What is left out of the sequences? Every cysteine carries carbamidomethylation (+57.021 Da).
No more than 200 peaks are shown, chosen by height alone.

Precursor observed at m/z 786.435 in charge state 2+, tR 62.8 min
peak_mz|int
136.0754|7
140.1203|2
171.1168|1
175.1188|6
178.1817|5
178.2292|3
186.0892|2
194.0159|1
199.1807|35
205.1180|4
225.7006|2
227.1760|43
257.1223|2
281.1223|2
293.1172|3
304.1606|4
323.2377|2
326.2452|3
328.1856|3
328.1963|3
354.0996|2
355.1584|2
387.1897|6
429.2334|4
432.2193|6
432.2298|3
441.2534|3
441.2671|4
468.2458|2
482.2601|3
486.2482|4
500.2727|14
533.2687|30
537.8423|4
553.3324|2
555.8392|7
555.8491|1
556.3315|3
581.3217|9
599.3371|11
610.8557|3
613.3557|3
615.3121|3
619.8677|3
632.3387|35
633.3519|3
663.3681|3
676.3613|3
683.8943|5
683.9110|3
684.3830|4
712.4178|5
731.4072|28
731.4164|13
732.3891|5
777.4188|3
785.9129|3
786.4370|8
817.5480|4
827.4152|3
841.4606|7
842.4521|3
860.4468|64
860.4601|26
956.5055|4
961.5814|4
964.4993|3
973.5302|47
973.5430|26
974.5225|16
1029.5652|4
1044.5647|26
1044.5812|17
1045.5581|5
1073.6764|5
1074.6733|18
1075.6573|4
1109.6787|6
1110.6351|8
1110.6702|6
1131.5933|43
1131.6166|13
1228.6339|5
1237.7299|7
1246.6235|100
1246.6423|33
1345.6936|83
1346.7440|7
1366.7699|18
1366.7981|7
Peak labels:
- 175.1188: y1
- 199.1807: a2
- 227.1760: b2
- 304.1606: y2
- 326.2452: b3
- 328.1856: int(LVD)
- 387.1897: int(DSAL)
- 429.2334: int(EVVT)
- 432.2193: y3
- 441.2671: b4
- 533.2687: y4
- 581.3217: b6-H2O
- 599.3371: b6
- 615.3121: y5-NH3
- 632.3387: y5
- 712.4178: b7
- 731.4072: y6
- 777.4188: p-H2O(2+)
- 786.4370: p(2+)
- 841.4606: b8
- 842.4521: y7-H2O
- 860.4468: y7
- 956.5055: y8-NH3
- 973.5302: y8
- 1044.5647: y9
- 1131.5933: y10
- 1228.6339: y11-H2O
- 1246.6235: y11
- 1345.6936: y12
Rank 1: LLVDSALEVVTQER (99%)
Formula: C68H118N18O24
Calculated monoisotopic mass: 1570.8566 Da
Explained intensity: 62%
Backbone bonds with an ion: 12 of 13
Protein's organism: Drosophila melanogaster
Stretches of unproven order: none

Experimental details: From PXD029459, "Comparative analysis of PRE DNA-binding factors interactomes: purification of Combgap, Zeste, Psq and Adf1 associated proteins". The sample derives from Drosophila melanogaster. Sample conditions: strain: S2 cells; material: nuclear extract; extract: immunoprecipitation eluate. Digestion: trypsin. The mass spectrometer used for acquisition was Orbitrap Fusion Lumos.